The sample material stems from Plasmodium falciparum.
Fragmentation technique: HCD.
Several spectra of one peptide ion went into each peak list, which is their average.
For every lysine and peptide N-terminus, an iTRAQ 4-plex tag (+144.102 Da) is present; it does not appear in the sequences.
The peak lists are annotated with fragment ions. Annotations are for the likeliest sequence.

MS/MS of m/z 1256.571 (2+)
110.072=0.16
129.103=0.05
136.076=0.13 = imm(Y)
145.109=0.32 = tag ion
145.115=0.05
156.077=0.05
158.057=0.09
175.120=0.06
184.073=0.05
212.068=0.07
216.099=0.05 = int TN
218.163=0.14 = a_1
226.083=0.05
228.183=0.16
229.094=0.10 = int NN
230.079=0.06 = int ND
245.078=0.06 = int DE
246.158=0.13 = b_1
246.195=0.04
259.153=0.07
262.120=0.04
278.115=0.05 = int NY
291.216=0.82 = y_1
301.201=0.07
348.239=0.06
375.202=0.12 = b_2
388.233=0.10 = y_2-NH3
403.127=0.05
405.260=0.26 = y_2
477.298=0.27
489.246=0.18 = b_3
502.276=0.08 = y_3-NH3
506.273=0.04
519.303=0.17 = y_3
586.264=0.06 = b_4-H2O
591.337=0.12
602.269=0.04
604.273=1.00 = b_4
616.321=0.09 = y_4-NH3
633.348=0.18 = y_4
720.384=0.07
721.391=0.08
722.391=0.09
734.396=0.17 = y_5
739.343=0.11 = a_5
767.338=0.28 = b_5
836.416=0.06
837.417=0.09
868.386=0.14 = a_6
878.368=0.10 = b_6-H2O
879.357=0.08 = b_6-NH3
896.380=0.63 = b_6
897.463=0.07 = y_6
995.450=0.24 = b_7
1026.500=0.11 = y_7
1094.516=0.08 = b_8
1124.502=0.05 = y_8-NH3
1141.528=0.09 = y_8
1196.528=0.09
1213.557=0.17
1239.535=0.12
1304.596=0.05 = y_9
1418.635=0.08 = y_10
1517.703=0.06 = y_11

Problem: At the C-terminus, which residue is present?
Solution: K, that is, lysine.

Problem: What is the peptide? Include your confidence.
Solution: TENDYEVVNYDEYTNNNK
Match probability: 0.99
Other possibilities: none